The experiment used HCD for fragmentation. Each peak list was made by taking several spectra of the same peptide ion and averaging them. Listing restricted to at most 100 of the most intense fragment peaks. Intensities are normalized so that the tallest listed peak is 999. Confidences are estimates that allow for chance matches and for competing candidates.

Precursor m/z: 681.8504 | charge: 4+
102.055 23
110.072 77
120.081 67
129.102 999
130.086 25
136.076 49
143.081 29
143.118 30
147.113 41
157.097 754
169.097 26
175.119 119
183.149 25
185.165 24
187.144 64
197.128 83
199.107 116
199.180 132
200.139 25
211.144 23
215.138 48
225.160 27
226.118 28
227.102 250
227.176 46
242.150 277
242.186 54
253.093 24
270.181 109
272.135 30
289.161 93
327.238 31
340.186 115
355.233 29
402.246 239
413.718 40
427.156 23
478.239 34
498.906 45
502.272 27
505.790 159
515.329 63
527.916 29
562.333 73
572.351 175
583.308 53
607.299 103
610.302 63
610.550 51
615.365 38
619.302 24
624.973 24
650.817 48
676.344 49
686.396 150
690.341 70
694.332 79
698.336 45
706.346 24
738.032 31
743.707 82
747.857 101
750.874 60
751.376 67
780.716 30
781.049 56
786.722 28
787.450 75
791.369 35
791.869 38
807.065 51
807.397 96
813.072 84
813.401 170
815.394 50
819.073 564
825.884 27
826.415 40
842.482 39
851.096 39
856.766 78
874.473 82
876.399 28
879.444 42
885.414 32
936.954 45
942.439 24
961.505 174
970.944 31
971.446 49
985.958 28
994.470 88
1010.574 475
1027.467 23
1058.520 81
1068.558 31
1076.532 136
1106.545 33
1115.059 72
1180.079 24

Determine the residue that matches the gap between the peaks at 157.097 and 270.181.
Observed difference: 113.084. Matching residue: leucine or isoleucine (L/I). Residue mass: 113.084.

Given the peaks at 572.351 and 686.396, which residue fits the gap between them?
The gap amounts to 114.045; the matching residue is asparagine (N) at residue mass 114.043.

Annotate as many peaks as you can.
E immonium 102.055
H immonium 110.072
a1 129.102
b1 157.097
y1 175.119
int LP-28 183.149
int PE-28 199.107
int LI-28 199.180
int LP 211.144
int PE 227.102
int LI 227.176
a2 242.186
int HD 253.093
b2 270.181
y2-17 272.135
y2 289.161
int LPE 340.186
y3 402.246
int SSHD 427.156
y4 515.329
y5 572.351
int PELKD 583.308
y11^2 607.299
y17^3 624.973
y12^2 650.817
y6 686.396
y13^2 694.332
int PELKDD 698.336
y20^3 743.707
y14^2 750.874
y14^2+i 751.376
y21^3 786.722
y15^2 815.394
y22^3 819.073
y23^3 856.766
y8 874.473
y16^2 879.444
y17^2 936.954
y9 961.505
y18-17^2 985.958
y18^2 994.470
y19^2 1058.520
y10 1076.532
y20-17^2 1106.545
y20^2 1115.059

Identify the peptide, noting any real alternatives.
(+43.01)-ILPELKDDKEISSHDSSTNGLINR (confidence 0.98)

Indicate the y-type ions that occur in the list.
y1, y2, y3, y4, y5, y6, y8, y9, y10, y11, y12, y13, y14, y15, y16, y17, y18, y19, y20, y21, y22 and y23.